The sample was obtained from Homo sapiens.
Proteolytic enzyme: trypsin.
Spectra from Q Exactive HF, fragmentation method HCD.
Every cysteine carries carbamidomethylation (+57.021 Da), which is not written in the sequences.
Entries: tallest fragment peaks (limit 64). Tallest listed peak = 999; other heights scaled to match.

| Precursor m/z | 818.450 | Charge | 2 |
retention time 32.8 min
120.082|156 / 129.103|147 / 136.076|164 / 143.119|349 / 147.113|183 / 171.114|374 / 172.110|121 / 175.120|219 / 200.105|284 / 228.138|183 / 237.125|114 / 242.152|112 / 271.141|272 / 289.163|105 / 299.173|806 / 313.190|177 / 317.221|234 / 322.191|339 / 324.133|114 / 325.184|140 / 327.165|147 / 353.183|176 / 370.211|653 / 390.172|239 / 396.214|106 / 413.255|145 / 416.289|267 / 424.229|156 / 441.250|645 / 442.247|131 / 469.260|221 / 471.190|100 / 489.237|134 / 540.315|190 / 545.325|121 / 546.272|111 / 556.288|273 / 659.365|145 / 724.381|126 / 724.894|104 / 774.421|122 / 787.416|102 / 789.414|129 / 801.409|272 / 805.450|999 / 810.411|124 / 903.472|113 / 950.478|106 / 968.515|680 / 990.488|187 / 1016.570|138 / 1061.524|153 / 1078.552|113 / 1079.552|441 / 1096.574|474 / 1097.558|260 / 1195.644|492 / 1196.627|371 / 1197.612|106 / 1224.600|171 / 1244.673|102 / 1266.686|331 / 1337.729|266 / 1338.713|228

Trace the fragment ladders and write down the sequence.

The precursor ion (m/z 818.450, charge 2+) has a neutral mass of 1634.885 Da.

The y-ion series, read from the C-terminus, with a start of 19.018 (water plus a proton):
y1 147.113: +128.095 = K
y3 317.221: +170.108 = a gap consistent with A + V, or G + L/I
y4 416.289: +99.068 = V
y5 545.325: +129.036 = E
y7 805.450: +260.125 = a gap consistent with L/I + M(+15.99), or P + Y
y8 968.515: +163.065 = Y
y9 1096.574: +128.059 = Q
y10 1195.644: +99.070 = V
y11 1266.686: +71.042 = A
y12 1337.729: +71.043 = A
From the last y ion up to MH+: 298.16 = residues left unassigned

b fragments, read from the N-terminus, starting with one proton (1.007):
b2 171.114: +170.107 = a gap consistent with A + V, or G + L/I
b3 299.173: +128.059 = Q
b4 370.211: +71.038 = A
b5 441.250: +71.039 = A
b6 540.315: +99.065 = V

So far the sequence reads (170.107 Da)QAAVQY(260.125 Da)EV(170.108 Da)K, with masses in place of the unread parts.

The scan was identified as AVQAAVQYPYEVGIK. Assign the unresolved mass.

170.107 = AV (calculated 170.106)
260.125 = PY (calculated 260.116)
170.108 = GI (calculated 170.106)
Its calculated mass is 1634.867 Da, and the precursor gives 1634.885.

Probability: 99%
Labelled peaks: y7 (805.450), b3 (299.173), y8 (968.515), b4 (370.211), b5 (441.250), y10 (1195.644), y9 (1096.574), y9-NH3 (1079.552), b2 (171.114), a2 (143.119), y11 (1266.686), internal-QA (200.105), internal-QAA (271.141), y4 (416.289), y12 (1337.729), internal-PYE (390.172), y3 (317.221), b6 (540.315), y1 (147.113), b4-NH3 (353.183), imm Y (136.076), y1-H2O (129.103), a5 (413.255), internal-PYEV (489.237), y13-H2O++ (724.381), y14-NH3++ (774.421), internal-QA-CO (172.110), y5 (545.325), y9-H2O (1078.552), internal-AAV (242.152)